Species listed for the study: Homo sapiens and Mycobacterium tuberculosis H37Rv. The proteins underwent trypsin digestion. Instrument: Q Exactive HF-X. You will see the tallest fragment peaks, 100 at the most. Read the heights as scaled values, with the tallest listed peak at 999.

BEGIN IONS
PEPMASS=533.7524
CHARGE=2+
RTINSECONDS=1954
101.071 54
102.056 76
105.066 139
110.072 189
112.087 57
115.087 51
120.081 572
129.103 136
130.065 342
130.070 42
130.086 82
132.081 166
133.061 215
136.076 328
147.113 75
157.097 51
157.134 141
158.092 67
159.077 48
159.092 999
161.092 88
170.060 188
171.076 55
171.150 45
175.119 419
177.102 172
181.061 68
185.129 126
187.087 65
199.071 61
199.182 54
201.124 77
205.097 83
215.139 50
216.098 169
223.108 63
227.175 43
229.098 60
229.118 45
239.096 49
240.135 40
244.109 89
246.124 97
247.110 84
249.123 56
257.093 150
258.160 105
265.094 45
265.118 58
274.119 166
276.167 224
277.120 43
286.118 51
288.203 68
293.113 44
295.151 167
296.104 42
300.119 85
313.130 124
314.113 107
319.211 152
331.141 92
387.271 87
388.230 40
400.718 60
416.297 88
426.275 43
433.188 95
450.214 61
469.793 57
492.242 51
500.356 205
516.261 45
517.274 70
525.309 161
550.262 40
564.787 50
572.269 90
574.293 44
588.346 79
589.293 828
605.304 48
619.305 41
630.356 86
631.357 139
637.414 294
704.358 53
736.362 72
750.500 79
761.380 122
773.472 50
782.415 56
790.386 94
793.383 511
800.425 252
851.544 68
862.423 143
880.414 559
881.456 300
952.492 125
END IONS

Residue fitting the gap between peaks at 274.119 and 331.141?
It works out to 57.022, which fits glycine (G) (residue mass 57.021).

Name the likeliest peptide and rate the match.
WSGFPSETR
Confidence in the match: very strong

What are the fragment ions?
W immonium 159.092
y5+ 589.293
F immonium 120.081
y8+ 880.414
y7+ 793.383
y1+ 175.119
y2+ 276.167
y5++ 295.151
b2+ 274.119
b3-H2O+ 313.130
a2+ 246.124
b3+ 331.141
y5-NH3+ 572.269
E immonium 102.056
y6+ 736.362
y1-NH3+ 158.092
R-NH3 immonium 112.087
y4+ 492.242

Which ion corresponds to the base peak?
The annotation at m/z 159.092 is W immonium, which stands for the immonium ion of tryptophan.

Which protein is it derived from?
UPF0098 protein Rv2140c (Rv2140c, P9WFN1, Mycobacterium tuberculosis), residues 52 to 60.

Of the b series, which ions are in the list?
b2 and b3.